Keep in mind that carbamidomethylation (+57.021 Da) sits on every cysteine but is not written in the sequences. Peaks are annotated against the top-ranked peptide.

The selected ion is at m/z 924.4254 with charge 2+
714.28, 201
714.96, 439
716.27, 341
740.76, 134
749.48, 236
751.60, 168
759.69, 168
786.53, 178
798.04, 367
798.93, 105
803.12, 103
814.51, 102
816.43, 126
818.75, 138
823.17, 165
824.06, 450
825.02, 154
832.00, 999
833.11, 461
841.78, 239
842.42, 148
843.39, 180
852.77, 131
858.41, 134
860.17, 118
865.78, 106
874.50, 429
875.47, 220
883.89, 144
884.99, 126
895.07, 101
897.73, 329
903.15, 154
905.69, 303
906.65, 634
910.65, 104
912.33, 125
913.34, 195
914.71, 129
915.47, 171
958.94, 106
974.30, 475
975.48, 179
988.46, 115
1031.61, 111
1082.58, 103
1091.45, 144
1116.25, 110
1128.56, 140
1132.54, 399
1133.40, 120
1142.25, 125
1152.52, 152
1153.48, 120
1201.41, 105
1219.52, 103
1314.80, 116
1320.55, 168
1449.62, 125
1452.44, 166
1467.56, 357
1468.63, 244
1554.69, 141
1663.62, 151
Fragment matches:
y6 716.27
y8 +GT 874.50
y10 +FM 1152.52
y12 +YH 1452.44
y14^2+ +PI 832.00
b7 843.39
b8 +M 974.30
b9 +G 1031.61
b10 +T 1132.54
b11 +S 1219.52
b12 +T 1320.55
b13 +F 1467.56
b14 +S 1554.69
b13-H2O 1449.62
prec-H2O^2+ 915.47
y8 13C 875.47
b8 13C 975.48
b10 13C 1133.40
y10 13C 1153.48
b13 13C 1468.63
Top hit: GQPIYHFMGTSTFSQF (prob. 0.99)
Modified residues: none
Calculated monoisotopic mass: 1846.8349 Da
Precursor mass error: +0.8 ppm
Explained intensity: 39%
Bonds covered: 11 of 15
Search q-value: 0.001
Source protein: S-(hydroxymethyl)glutathione dehydrogenase (KP509_09G017100, A0A8T2U4W2)
Protein's organism: Ceratopteris richardii
Peptide ends: one end was not made by the enzyme
Order taken from the database: G1-Q2, P3-I4, Y5-H6, Q15-F16

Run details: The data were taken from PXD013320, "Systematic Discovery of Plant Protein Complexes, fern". The analysed material came from Ceratopteris richardii. Conditions of this sample: run type: fraction series; material: frond extract; extract: native extract, size exclusion chromatography. Digest: trypsin. MS instrument: Orbitrap Fusion. Fragment masses are of low resolution, good to about 0.5 m/z.